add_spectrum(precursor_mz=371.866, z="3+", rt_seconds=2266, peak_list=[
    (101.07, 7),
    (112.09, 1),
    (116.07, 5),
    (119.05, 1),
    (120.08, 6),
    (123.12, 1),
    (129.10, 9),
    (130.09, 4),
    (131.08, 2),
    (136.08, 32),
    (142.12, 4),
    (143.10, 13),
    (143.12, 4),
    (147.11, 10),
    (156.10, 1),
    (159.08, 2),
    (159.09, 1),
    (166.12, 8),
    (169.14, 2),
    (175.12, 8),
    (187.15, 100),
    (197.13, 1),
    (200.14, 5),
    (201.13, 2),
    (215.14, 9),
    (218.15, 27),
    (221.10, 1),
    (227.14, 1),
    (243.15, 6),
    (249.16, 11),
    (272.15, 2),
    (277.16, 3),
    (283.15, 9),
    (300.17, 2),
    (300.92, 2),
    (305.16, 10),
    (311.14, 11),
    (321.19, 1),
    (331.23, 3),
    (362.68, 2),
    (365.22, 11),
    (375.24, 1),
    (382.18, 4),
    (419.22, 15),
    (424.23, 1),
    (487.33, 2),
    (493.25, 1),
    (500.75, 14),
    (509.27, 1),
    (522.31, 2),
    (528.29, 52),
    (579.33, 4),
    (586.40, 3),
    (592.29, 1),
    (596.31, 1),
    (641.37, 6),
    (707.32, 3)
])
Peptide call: LYLDYDRR
How sure: 0.99
PTMs: none | Theoretical neutral mass: 1112.5615 Da | Explained intensity: 25% | Neutral mass: 1112.576 Da | Stretches of unproven order: Y5-D6
Fragment ions: 136.08 imm(Y) | 419.22 y6^2 | 500.75 y7^2 | 249.16 a2 | 305.16 y4^2 | 166.12 y2^2 | 175.12 y1 | 331.23 y2 | 277.16 b2 | 707.32 y5-NH3 | 362.68 y5^2 | 592.29 y4-NH3 | 112.09 imm(R-NH3)

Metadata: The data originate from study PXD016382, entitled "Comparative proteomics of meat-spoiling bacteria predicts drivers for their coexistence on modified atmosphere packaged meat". Sample conditions: material: bacterial cells; medium: meat simulation medium; time: exponential growth phase. Digest: trypsin. Mass spectrometer Q Exactive HF-X, fragmentation HCD.